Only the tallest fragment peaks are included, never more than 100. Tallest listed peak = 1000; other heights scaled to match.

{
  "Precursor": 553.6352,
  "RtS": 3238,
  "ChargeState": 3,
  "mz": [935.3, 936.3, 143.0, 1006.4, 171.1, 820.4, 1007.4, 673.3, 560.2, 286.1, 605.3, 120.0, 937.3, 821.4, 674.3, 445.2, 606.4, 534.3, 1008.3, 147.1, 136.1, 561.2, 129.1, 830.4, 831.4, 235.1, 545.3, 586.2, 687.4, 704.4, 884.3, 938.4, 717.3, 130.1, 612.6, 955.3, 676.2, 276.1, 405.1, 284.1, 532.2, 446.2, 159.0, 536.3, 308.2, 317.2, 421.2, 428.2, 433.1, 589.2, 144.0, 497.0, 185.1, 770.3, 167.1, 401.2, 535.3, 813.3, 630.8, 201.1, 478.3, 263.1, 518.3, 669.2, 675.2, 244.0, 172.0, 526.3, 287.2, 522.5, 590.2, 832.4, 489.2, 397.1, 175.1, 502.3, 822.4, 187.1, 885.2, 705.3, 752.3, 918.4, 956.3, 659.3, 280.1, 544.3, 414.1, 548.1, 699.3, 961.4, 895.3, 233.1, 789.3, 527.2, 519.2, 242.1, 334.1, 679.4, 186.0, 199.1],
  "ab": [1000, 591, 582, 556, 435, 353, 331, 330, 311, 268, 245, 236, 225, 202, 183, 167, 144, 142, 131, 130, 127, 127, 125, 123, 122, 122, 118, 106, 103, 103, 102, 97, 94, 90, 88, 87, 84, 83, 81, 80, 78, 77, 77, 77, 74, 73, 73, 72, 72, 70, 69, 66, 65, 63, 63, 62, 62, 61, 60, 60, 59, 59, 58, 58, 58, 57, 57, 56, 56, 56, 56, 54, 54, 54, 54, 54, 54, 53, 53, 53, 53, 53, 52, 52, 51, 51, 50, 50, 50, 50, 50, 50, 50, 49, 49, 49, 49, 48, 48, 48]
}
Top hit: [Carbamidomethyl]-HILLAVANDEELHK (0.35) / H[Carbamidomethyl]ILLAVANDEELHK (0.35)
Precursor neutral mass: 1657.884 Da
Peak annotations (best match): 147.1 y(1) +K | 284.1 y(2) +H | 143.0 y(2)^2+ | 397.1 y(3) +L | 526.3 y(4) +E | 770.3 y(6) +DE | 884.3 y(7) +N | 955.3 y(8) +A | 478.3 y(8)^2+ | 308.2 b(2) +[Carbamidomethyl]-HI | 421.2 b(3) +L | 534.3 b(4) +L | 605.3 b(5) +A | 704.4 b(6) +V | 445.2 b(8)^2+ +AN | 129.1 y(1)-H2O | 167.1 a(1) | 535.3 b(4) isotope | 705.3 b(6) isotope | 885.2 y(7) isotope | 956.3 y(8) isotope

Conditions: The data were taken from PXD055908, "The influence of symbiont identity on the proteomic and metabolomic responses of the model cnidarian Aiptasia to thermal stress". The origin of the sample is Exaiptasia diaphana. The sample: material: host tissue fraction (symbionts removed). Digestion enzyme: trypsin. Mass spectrometer Orbitrap Fusion Lumos, fragmentation HCD. Fragment masses are of low resolution, good to about 0.5 m/z.